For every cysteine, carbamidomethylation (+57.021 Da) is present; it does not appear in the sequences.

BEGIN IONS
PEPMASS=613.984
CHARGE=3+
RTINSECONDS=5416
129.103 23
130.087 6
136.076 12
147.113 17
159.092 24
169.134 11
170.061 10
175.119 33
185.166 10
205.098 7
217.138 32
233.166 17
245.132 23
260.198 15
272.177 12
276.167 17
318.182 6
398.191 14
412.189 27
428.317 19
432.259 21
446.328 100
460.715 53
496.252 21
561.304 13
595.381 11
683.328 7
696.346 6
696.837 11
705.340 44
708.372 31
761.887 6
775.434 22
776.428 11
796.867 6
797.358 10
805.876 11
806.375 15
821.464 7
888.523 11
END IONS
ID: FGIIPQEPVLFEGTVR, carrying a potassium ion in place of a proton (+37.956 Da) at an undetermined site (probable)
Precursor neutral mass: 1838.930 Da
Assigned peaks:
y1 +R 175.119
y4 +GTV 432.259
y5 +E 561.304
y6 +F 708.372
y7 +L 821.464
y12 2+ 705.340
y13 2+ +I 761.887
b2 +FG 205.098
b3 +I 318.182
y12-H2O 2+ 696.346
y12-NH3 2+ 696.837

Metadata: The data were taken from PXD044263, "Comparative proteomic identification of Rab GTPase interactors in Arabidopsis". Species of origin: Arabidopsis thaliana. Sample conditions: strain: Col-0; material: roots; treatment: naphthyl acetic acid; dose: 5 µM; time: 3 days after treatment (17 days growth); medium: 0.3x Murashige and Skoog, 1% sucrose, liquid; extract: anti-GFP co-immunoprecipitation of crosslinked microsomes. Proteolysis: trypsin. The instrument was Q Exactive.